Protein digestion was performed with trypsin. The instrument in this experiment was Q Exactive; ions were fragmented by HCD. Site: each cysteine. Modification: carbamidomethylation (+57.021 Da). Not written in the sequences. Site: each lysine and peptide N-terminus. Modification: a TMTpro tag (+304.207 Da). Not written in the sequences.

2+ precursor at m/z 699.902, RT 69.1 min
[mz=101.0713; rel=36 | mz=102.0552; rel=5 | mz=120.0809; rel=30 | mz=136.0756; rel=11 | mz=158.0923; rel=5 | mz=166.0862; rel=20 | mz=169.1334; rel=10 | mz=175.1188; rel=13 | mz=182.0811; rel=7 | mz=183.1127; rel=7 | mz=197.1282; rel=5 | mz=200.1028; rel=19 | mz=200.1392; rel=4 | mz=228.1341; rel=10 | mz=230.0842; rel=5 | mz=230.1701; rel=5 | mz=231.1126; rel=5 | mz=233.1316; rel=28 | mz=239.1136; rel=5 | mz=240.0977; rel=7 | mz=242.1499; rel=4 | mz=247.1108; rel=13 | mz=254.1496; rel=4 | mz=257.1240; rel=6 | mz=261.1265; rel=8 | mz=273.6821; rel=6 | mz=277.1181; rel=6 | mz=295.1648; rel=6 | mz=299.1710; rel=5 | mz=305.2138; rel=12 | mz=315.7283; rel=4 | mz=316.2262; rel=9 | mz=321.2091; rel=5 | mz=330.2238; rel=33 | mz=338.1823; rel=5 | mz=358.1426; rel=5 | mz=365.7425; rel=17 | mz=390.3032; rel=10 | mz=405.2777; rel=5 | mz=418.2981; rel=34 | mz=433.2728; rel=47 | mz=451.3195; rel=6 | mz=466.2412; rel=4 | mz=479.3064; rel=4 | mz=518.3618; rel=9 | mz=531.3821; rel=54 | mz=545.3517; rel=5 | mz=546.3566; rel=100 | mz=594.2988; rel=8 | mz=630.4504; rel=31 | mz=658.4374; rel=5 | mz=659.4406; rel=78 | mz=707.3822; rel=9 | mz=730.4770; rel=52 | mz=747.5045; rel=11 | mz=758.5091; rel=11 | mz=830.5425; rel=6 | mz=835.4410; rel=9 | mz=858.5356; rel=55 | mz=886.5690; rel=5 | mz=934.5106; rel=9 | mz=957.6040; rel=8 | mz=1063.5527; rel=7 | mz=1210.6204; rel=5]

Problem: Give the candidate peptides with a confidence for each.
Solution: QLIAQVM[Oxidation]LY
Match probability: 99%

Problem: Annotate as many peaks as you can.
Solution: 101.0713: imm(Q); 136.0756: imm(Y); 182.0811: y1; 295.1648: y2; 299.1710: internal-AQV; 305.2138: whole tag; 405.2777: a1; 433.2728: b1; 518.3618: a2; 546.3566: b2; 659.4406: b3; 730.4770: b4; 830.5425: a5; 858.5356: b5; 957.6040: b6